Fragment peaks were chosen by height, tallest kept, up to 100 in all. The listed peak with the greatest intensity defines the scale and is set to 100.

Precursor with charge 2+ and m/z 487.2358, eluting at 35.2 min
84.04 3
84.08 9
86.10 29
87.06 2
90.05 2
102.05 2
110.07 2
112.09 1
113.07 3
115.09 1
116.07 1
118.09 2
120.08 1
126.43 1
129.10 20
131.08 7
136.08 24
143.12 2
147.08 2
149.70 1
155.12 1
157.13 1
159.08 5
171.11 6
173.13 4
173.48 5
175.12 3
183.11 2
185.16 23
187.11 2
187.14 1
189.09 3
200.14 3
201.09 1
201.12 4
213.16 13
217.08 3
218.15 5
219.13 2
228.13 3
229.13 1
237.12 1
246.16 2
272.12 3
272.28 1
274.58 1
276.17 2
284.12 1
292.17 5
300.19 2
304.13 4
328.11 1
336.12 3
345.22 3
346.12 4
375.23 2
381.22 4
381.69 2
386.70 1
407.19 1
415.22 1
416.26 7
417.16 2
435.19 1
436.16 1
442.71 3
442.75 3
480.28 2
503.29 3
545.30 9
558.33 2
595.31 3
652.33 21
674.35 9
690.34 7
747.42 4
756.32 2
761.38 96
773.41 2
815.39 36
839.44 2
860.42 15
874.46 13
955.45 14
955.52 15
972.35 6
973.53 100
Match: GTYGDVYKA
Confidence: 0.99
Modified residues: none | Elemental formula: C44H64N10O15 | Theoretical neutral mass: 972.4553 Da | Error: +1.8 ppm | Explained intensity: 21% | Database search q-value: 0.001
Matched peaks: {"815.39": "y_7", "136.08": "imm Y", "652.33": "y_6", "84.08": "imm K-17", "131.08": "a_2", "159.08": "b_2", "218.15": "y_2", "304.13": "b_3-18", "381.22": "y_3", "201.12": "y_2-17", "595.31": "y_5", "442.71": "b_8^2", "200.14": "y_2-18", "90.05": "y_1", "480.28": "y_4", "756.32": "b_7"}

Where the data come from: In terms of species, the sample is from Homo sapiens. Conditions of this sample: run type: fraction series; strain: SK-N-MC expressing HLA-A*02:01; material: cells; health: Ewing sarcoma; treatment: untreated; extract: HLA class I peptides (bb7.2 immunoprecipitation); fraction: 2. Prep note: protease digestion skipped. MS used: Orbitrap Fusion.